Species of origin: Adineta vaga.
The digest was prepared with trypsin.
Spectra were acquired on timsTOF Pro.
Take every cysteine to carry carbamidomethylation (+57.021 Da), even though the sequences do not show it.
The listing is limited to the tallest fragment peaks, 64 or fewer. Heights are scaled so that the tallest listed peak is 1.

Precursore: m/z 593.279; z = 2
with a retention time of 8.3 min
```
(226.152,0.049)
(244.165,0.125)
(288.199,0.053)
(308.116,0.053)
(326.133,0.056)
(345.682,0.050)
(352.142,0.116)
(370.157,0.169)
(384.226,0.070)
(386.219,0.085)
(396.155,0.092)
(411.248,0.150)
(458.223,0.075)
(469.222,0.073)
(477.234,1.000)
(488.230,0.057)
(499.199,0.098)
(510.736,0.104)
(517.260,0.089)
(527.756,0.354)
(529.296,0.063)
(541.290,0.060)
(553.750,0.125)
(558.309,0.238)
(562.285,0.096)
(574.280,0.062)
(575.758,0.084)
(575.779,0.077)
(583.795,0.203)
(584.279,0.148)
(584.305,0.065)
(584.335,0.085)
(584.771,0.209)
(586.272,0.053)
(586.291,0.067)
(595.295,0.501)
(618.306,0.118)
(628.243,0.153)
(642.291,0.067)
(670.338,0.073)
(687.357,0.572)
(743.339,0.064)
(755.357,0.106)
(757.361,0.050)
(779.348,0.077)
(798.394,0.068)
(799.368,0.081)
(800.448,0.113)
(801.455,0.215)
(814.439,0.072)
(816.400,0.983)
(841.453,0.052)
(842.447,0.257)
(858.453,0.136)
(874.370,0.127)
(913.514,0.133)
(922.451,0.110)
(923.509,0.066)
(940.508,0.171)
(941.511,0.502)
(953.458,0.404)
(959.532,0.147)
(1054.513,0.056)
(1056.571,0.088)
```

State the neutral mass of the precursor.
Subtract 1.00728 from the m/z and multiply the result by 2: 1184.543 Da.

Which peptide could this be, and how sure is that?
MTHEEFVHR 0.99

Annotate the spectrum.
411.248 (y3); 558.309 (y4); 687.357 (y5); 816.400 (y6); 953.458 (y7); 477.234 (y7(2+)); 1054.513 (y8); 527.756 (y8(2+)); 370.157 (b3); 499.199 (b4); 628.243 (b5); 874.370 (b7); 541.290 (y4-NH3); 670.338 (y5-NH3); 798.394 (y6-H2O); 799.368 (y6-NH3); 352.142 (b3-H2O); 584.279 (p-H2O(2+)); 584.771 (p-NH3(2+))

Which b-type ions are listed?
b3, b4, b5 and b7.

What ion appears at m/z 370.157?
Assignment for m/z 370.157: b3, i.e. the first 3 residues (MTH), charge 1+.

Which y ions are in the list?
y3, y4, y5, y6, y7 and y8.